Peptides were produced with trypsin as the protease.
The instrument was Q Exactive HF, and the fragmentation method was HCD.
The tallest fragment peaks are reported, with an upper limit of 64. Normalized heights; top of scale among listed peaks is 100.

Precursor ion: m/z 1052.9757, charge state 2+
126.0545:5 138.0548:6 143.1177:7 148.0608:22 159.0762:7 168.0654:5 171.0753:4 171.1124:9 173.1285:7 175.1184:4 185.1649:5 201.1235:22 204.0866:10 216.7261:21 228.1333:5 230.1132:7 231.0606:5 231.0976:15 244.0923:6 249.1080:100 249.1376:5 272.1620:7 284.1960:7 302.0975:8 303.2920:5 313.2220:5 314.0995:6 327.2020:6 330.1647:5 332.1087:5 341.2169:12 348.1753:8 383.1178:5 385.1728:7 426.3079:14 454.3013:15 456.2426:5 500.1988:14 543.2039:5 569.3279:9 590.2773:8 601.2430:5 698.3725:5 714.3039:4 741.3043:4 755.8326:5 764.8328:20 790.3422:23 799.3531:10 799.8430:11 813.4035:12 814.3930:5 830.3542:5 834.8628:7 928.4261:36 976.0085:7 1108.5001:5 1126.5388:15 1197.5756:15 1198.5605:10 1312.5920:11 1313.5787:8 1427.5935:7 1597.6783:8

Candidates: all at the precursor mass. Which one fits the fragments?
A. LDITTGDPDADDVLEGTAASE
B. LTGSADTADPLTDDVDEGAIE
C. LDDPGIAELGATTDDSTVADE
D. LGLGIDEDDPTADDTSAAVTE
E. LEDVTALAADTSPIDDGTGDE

Candidate D: LGLGIDEDDPTADDTSAAVTE. Matching the b and y ions to the spectrum gives 3 for A, 2 for B, 1 for C, 15 for D and 1 for E.

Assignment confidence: 99%
Peak labels: y1 = 148.0608 | y2 = 249.1080 | y3 = 348.1753 | b2 = 171.1124 | b3 = 284.1960 | b4 = 341.2169 | b5 = 454.3013 | b6 = 569.3279 | b7 = 698.3725 | b8 = 813.4035 | b9 = 928.4261 | b11 = 1126.5388 | b12 = 1197.5756 | b13 = 1312.5920 | b14 = 1427.5935 | y2-H2O = 231.0976 | y3-H2O = 330.1647 | b11-H2O = 1108.5001 | b16-H2O = 1597.6783 | a2 = 143.1177 | a4 = 313.2220 | a5 = 426.3079 | int. SA = 159.0762 | int. VT-CO = 173.1285 | int. VT = 201.1235 | int. GLG = 228.1333 | int. SAA = 230.1132 | int. DD = 231.0606 | int. AVT = 272.1620 | int. ADD = 302.0975 | int. DDT-H2O = 314.0995 | int. DDT = 332.1087 | int. DPTA = 385.1728 | int. PTADD = 500.1988 | int. PTADDT = 601.2430